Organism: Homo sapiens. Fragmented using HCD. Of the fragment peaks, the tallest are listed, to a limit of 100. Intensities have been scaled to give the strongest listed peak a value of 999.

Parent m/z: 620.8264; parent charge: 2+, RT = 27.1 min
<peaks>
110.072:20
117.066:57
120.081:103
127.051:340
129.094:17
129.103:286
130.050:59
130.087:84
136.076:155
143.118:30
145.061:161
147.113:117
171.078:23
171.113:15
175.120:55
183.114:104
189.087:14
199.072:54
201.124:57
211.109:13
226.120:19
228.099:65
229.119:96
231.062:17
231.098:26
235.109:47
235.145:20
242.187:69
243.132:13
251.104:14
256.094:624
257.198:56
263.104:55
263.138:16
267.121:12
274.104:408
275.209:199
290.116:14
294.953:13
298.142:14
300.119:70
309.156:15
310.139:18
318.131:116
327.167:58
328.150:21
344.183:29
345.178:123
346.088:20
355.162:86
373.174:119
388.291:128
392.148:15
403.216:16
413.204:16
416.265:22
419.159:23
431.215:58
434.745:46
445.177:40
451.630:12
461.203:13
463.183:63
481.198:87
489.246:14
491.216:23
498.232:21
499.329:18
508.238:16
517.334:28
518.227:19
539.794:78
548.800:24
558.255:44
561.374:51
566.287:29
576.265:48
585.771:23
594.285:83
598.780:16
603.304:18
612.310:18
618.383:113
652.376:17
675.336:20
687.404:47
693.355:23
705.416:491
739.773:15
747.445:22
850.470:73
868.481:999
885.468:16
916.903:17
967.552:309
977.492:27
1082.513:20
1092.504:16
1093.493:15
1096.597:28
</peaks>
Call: GSEVYSTEIKK
Est. probability: 99%
PTMs: none
Theoretical neutral mass: 1239.6347 Da
Bonds covered: 9 of 10
Protein: RuvB-like 1 (RUVBL1, Q9Y265)
Residues: 98-108
Species: Homo sapiens
Observed mass: 1239.638 Da
Fragment matches: 868.48: y7+, 256.09: b3-H2O+, 705.42: y6+, 274.10: b3+, 127.05: b2-H2O+, 967.55: y8+, 129.10: y1-H2O+, 275.21: y2+, 145.06: b2+, 136.08: imm. Y, 388.29: y3+, 345.18: a4+, 373.17: b4+, 147.11: y1+, 318.13: internal STE, 618.38: y5+, 229.12: internal EV, 481.20: internal YSTE, 355.16: b4-H2O+, 130.09: y1-NH3+, 539.79: y9-H2O++, 850.47: y7-H2O+, 300.12: internal STE-H2O, 242.19: internal IK, 431.22: internal STEI, 117.07: a2+, 201.12: internal EV-CO, 257.20: y2-H2O+, 687.40: y6-H2O+, 434.75: y7++, 344.18: internal TEI, 1096.60: y9+, 517.33: y4+, 231.10: internal TE, 548.80: y9++, 171.08: internal ST-H2O, 235.15: internal VY-CO, 518.23: b5-H2O+, 499.33: y4-H2O+, 612.31: precursor-NH3++, 263.14: internal VY, 189.09: internal ST, 251.10: internal YS, 211.11: internal EV-H2O